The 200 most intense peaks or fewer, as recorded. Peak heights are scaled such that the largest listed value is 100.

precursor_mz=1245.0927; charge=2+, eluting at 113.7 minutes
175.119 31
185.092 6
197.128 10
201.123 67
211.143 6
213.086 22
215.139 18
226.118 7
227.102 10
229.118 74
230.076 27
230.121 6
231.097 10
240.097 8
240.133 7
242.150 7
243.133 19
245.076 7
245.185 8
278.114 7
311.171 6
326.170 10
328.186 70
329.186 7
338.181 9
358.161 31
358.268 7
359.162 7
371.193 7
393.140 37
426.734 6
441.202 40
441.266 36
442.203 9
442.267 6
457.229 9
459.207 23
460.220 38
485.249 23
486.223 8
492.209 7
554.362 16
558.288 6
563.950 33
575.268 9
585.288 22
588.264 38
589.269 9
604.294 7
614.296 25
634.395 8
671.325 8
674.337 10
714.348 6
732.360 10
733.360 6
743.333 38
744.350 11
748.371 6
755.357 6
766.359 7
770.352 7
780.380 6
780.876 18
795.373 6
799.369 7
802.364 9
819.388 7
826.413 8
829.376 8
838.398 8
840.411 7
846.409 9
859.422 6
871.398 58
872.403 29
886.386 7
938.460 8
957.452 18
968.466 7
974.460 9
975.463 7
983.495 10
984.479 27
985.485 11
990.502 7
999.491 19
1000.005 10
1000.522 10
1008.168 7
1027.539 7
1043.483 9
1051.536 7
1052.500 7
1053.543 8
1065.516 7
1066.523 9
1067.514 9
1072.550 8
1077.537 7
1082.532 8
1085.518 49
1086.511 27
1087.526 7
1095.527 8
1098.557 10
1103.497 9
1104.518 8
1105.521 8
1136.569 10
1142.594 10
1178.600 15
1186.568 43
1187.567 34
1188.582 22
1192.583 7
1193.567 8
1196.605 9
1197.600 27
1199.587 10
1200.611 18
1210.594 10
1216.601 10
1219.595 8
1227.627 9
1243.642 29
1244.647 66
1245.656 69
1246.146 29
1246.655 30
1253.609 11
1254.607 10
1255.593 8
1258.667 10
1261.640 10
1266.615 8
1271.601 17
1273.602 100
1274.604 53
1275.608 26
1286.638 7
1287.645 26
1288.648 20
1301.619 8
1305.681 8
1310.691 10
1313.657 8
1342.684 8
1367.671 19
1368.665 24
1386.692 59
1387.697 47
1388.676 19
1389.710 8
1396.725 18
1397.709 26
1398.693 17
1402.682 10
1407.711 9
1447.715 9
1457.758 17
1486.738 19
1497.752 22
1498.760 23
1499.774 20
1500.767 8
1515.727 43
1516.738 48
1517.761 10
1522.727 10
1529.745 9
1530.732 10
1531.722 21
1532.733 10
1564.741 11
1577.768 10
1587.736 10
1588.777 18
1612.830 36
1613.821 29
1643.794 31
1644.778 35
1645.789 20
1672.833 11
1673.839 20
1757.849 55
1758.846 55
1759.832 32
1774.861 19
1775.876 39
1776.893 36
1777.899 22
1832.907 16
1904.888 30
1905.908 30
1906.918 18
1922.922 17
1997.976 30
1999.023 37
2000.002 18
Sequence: VDLEQFNQQ(+0.98)LSTTIQEEFYR
ID confidence: 98%
Precursor mass error: -2.0 ppm | Matched intensity: 35% | Bond coverage: 17 of 19 | From protein: DNA replication licensing factor MCM6 (MCM6, Q14566) | Location: 66-85
Fragment annotation: 175.12 = y1, 328.19 = b3, 338.18 = y2, 358.16 = internal-DLE, 359.16 = internal-DLE isotope, 371.19 = internal-LEQ, 457.23 = b4, 485.25 = y3, 585.29 = b5, 614.30 = y4, 714.35 = b6-18, 732.36 = b6, 733.36 = b6 isotope, 743.33 = y5, 829.38 = b7-17, 846.41 = b7, 871.40 = y6, 872.40 = y6 isotope, 974.46 = b8, 975.46 = b8 isotope, 984.48 = y7, 985.49 = y7 isotope, 1067.51 = y8-18, 1085.52 = y8, 1103.50 = b9, 1186.57 = y9, 1187.57 = y9 isotope, 1188.58 = a10, 1216.60 = b10, 1255.59 = y10-18, 1273.60 = y10, 1274.60 = y10 isotope, 1275.61 = y10 2nd isotope, 1368.67 = y11-18, 1386.69 = y11, 1387.70 = y11 isotope, 1497.75 = y12-18, 1498.76 = y12-18 isotope, 1499.77 = y12-18 2nd isotope, 1500.77 = y12-18 3rd isotope, 1515.73 = y12, 1516.74 = y12 isotope, 1643.79 = y13, 1757.85 = y14, 1758.85 = y14 isotope, 1904.89 = y15

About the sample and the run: Origin (species): Homo sapiens. Conditions of this sample: strain: NB4; material: cells; medium: RPMI-1640; method: label-free nanoLC-MS/MS, Q Exactive, Top10 HCD. How were the ions fragmented? By HCD.